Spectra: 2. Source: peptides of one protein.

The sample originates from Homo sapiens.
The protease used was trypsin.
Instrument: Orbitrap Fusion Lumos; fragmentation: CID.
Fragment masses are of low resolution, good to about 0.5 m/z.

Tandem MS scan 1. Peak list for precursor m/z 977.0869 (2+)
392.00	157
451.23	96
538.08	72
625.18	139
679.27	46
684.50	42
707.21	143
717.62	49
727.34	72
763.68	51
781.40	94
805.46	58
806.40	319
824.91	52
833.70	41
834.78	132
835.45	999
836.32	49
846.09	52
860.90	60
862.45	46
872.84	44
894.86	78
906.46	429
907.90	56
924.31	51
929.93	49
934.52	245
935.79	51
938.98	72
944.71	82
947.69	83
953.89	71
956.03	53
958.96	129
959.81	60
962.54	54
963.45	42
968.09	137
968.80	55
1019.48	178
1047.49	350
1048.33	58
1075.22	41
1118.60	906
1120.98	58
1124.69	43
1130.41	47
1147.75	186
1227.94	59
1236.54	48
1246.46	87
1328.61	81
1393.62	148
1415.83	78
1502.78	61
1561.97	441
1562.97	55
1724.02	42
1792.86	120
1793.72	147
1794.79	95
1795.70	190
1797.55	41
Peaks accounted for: {"451.23": "y1", "538.08": "y2", "625.18": "y3", "835.45": "y5", "906.46": "y6", "1019.48": "y7", "1147.75": "y8", "1246.46": "y9", "1393.62": "y10", "1561.97": "y12", "781.40": "y12^2+", "392.00": "b1", "707.21": "b4", "806.40": "b5", "934.52": "b6", "1047.49": "b7", "1118.60": "b8", "1328.61": "b10", "1415.83": "b11", "1502.78": "b12", "679.27": "a4", "968.09": "prec-18^2+", "836.32": "y5 M+1", "1048.33": "b7 M+1", "1562.97": "y12 M+1"}
Best match: (tmtpro)-SPAFVQLAPLSSK(tmtpro)
Conf.: 0.99

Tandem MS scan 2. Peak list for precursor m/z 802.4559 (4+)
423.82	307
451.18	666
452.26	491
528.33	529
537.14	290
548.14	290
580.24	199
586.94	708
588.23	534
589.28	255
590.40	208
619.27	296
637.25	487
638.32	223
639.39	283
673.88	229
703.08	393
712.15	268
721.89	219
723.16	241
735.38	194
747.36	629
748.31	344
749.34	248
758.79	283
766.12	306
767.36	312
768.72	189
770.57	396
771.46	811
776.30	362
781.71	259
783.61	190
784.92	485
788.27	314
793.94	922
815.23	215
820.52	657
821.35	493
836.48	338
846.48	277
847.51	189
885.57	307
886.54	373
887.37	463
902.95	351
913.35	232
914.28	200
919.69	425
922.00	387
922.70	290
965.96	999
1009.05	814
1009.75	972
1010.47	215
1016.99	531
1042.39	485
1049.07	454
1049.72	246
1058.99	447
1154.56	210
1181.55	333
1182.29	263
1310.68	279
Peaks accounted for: {"451.18": "y1", "588.23": "y2", "788.27": "y4", "886.54": "y13^2+", "922.00": "y14^2+", "965.96": "y15^2+", "1009.05": "y16^2+", "1058.99": "y17^2+", "1181.55": "y20^2+", "887.37": "y23^3+", "548.14": "b3", "619.27": "b4", "747.36": "b5", "846.48": "b6", "639.39": "b11^2+", "1310.68": "b24^2+", "1049.72": "y17-18^2+", "768.72": "b14^2+ or y19^3+", "919.69": "b25^3+ or b17^2+", "589.28": "y2 M+1", "748.31": "b5 M+1", "847.51": "b6 M+1"}
Best match: (tmtpro)-TAAAQVGTSVSSATNTSTRPIITVHK(tmtpro)
Conf.: 0.99

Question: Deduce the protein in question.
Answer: Host cell factor 1 (HCFC1, P51610).